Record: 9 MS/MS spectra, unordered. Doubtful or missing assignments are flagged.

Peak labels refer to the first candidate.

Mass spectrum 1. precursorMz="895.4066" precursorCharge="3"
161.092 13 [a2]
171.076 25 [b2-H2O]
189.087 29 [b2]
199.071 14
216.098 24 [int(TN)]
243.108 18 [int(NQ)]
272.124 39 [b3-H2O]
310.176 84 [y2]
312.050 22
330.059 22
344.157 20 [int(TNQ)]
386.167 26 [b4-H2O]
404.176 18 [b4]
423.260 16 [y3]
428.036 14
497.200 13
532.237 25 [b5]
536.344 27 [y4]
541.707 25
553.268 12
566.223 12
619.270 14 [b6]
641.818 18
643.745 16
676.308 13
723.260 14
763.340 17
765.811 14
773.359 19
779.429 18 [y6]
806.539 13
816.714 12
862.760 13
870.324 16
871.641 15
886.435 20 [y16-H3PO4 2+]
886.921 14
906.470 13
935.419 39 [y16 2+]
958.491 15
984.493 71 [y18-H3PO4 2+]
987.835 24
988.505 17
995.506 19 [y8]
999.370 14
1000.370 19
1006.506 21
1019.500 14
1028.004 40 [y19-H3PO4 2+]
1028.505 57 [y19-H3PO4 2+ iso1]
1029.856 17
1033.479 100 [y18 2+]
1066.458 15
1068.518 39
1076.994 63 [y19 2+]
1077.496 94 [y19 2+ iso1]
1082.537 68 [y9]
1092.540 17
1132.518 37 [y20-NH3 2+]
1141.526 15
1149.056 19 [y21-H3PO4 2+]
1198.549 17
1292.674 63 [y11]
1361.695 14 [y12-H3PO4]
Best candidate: STTNQSPVSDHAS(+79.97)PISTDQDLIYK
Certainty: good
Alternatives: -

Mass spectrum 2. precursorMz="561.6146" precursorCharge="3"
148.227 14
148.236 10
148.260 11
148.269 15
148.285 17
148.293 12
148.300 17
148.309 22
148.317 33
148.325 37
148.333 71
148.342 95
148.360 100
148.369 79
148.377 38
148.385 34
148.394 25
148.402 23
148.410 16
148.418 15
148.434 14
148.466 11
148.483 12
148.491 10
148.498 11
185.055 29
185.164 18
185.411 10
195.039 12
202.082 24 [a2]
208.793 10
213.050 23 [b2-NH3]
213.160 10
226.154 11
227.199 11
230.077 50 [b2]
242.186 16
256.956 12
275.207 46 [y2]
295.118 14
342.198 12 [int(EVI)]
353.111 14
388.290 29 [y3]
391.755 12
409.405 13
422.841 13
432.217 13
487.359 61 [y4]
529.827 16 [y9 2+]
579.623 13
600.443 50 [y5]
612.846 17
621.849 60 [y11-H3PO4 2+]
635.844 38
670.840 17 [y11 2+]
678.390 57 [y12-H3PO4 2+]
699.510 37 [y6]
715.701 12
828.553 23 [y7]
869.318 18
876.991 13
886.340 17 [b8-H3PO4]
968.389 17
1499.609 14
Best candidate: DNLS(+79.97)DTEEVIVIKK
Certainty: good
Alternatives: -

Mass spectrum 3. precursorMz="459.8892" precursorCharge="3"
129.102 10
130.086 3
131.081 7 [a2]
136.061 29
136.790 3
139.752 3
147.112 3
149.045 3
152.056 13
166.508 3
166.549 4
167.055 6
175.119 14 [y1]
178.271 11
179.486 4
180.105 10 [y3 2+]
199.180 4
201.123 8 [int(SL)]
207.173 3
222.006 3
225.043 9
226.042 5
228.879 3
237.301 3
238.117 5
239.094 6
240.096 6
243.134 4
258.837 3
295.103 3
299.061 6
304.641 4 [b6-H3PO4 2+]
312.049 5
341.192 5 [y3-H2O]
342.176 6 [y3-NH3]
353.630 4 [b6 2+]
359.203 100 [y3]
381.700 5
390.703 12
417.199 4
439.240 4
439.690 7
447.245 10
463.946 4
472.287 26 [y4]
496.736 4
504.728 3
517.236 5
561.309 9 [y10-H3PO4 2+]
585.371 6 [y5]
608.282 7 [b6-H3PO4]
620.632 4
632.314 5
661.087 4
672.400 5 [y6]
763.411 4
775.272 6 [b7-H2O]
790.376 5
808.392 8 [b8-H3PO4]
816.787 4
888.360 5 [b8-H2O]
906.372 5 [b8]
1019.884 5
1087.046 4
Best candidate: SAHS(+79.97)KDSLLPSR
Certainty: good
Alternatives: -

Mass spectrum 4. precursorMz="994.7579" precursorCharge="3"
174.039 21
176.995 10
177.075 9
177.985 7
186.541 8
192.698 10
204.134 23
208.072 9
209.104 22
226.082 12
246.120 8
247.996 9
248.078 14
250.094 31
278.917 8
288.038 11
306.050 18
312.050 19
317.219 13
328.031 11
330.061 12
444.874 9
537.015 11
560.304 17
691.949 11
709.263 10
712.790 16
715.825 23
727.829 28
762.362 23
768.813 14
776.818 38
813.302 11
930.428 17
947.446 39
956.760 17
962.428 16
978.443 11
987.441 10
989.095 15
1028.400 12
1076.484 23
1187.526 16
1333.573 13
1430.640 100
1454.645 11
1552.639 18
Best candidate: unassigned

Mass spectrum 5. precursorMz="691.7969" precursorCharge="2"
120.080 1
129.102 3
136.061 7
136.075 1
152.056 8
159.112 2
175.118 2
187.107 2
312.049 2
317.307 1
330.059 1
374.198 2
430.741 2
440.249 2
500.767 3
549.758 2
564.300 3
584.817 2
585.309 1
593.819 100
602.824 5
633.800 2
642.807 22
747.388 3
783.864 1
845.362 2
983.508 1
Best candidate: no peptide assigned

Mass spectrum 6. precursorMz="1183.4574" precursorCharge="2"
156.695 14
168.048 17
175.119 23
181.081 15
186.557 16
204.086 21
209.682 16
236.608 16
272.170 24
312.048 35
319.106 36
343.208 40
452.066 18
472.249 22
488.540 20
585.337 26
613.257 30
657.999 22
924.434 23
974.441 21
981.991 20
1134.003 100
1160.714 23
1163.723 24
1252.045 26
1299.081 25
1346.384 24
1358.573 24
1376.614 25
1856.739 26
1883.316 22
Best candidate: unknown

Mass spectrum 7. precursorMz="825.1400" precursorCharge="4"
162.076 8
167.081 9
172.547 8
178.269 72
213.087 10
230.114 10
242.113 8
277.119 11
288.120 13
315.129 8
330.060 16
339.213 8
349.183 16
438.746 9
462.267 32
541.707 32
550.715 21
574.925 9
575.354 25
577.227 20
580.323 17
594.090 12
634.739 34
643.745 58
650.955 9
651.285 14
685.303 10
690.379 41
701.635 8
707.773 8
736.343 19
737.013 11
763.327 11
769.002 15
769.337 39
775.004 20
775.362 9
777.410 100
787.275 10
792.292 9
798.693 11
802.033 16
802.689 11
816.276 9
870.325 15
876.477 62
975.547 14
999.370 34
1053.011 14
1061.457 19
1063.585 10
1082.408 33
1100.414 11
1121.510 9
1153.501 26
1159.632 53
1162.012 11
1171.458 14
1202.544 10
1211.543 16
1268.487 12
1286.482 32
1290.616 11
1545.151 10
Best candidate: unknown

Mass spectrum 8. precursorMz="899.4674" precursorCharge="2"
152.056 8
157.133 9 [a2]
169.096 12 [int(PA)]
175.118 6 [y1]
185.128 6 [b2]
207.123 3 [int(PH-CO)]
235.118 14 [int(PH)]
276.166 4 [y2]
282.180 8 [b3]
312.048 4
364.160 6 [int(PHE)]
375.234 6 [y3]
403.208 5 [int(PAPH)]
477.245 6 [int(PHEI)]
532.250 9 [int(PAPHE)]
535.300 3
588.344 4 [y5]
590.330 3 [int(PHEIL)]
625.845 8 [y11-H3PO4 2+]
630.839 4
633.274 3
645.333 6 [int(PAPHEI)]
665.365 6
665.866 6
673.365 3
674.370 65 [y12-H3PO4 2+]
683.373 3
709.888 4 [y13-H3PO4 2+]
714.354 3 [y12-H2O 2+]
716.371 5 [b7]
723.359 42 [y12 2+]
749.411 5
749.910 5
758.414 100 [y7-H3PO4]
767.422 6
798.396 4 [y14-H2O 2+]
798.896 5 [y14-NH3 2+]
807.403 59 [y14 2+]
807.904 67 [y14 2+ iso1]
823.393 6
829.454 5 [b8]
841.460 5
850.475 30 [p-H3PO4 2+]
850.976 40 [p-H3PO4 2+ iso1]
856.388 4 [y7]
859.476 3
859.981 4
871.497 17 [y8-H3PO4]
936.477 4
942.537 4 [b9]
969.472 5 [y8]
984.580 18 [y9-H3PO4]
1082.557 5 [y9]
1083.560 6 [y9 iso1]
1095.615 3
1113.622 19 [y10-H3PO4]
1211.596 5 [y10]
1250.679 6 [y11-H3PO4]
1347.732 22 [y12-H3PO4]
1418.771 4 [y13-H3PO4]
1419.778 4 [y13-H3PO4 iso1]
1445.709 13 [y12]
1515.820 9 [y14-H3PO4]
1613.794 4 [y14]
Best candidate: AIPAPHEILTS(+79.97)NVVTR
Certainty: good
Alternatives: AIPAPHEILT(+79.97)SNVVTR (speculative)
Too few site-determining ions to place the modification firmly.

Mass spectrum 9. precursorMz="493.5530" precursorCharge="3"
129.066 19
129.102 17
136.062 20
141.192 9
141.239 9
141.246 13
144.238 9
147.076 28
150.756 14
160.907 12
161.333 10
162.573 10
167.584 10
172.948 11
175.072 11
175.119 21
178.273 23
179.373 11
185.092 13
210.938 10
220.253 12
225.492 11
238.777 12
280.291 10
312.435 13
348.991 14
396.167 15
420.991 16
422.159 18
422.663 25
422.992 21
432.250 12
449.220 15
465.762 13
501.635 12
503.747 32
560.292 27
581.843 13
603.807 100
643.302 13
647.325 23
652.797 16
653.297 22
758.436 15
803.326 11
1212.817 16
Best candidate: no peptide assigned

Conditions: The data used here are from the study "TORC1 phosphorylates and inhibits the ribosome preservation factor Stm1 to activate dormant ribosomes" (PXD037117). The study covers Saccharomyces cerevisiae and Homo sapiens. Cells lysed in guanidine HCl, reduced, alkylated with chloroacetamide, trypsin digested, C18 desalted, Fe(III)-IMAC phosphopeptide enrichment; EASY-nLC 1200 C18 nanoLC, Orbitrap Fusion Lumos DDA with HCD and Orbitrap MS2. The peptides were measured on Orbitrap Fusion Lumos.